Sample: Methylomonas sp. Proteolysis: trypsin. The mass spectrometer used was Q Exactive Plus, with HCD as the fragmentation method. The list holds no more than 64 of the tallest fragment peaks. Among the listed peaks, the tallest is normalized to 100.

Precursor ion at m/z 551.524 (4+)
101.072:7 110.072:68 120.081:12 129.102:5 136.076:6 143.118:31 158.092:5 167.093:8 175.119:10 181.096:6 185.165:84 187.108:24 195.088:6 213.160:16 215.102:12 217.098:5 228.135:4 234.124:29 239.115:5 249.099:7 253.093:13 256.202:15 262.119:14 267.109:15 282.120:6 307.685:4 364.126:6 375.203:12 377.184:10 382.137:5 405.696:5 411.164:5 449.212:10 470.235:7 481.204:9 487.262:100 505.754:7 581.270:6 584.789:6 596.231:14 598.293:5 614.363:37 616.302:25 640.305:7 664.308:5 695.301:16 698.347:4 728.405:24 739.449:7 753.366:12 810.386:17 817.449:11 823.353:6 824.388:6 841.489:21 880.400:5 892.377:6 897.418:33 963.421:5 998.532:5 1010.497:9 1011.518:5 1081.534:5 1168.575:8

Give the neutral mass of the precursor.
Take the m/z, subtract 1.00728, multiply what remains by 4, and you get 2202.067 Da.

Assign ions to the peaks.
y1 +R = 175.119, y5 = 487.262, y6 +E = 616.302, y7 +H = 753.366, y7²⁺ = 377.184, y8 +G = 810.386, y8²⁺ = 405.696, y9 +S = 897.418, y9²⁺ = 449.212, y10 +L = 1010.497, y10²⁺ = 505.754, y11 +A = 1081.534, y12 +S = 1168.575, y12²⁺ = 584.789, y14²⁺ +VQ = 698.347, y16²⁺ +HD = 824.388, y19³⁺ +DVE = 664.308, b2 +LV = 213.160, y1-NH3 = 158.092, y5-NH3 = 470.235, y6-H2O = 598.293, y9-NH3 = 880.400, y13-NH3²⁺ = 640.305, a2 = 185.165, int GH-CO = 167.093, int VD-CO = 187.108, int GH = 195.088, int VD = 215.102, int VQ = 228.135, int EH-CO = 239.115, int EH-H2O = 249.099, int HD = 253.093, int EH = 267.109, int SGH = 282.120, int EHD-H2O = 364.126, int EHD = 382.137, int SGHE = 411.164, int DVEH = 481.204, immonium Q = 101.072, immonium H = 110.072

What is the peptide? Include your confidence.
LVDVEHDVQSALSGHEPAGSR - 0.99
Probably mixed in: NFLNPALTGR (2+), giving b2 = 262.119, b3 = 375.203, y6 = 614.363, y7 = 728.405, y8 = 841.489